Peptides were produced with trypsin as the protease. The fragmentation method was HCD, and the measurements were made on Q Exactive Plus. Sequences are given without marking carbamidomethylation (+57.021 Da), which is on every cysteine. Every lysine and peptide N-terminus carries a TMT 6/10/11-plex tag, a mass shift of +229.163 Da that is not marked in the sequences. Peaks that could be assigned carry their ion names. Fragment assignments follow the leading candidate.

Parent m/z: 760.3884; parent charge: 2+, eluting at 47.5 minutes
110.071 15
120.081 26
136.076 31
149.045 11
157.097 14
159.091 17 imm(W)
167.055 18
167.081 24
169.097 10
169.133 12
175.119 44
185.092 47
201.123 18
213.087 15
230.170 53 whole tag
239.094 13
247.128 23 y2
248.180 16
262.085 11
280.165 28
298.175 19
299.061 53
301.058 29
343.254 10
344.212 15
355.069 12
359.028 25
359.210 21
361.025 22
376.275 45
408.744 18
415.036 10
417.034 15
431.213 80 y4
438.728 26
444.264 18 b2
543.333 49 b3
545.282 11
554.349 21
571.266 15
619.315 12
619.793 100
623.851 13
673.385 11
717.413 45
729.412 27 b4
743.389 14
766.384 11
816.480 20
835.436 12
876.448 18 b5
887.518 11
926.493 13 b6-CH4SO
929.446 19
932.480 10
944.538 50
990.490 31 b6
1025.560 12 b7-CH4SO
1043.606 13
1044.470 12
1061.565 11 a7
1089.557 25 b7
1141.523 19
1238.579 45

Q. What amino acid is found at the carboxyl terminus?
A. That is aspartate (D).

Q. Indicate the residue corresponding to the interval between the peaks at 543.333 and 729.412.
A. Here the gap is 186.079, a match for tryptophan (W) with its residue mass of 186.079.

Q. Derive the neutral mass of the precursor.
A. Evaluating 2 × (m/z − 1.00728) gives 1518.762 Da.

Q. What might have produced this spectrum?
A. DVVWM(+15.99)NVPSID
Conf.: almost certain, 99%

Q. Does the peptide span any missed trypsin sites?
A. The peptide contains none.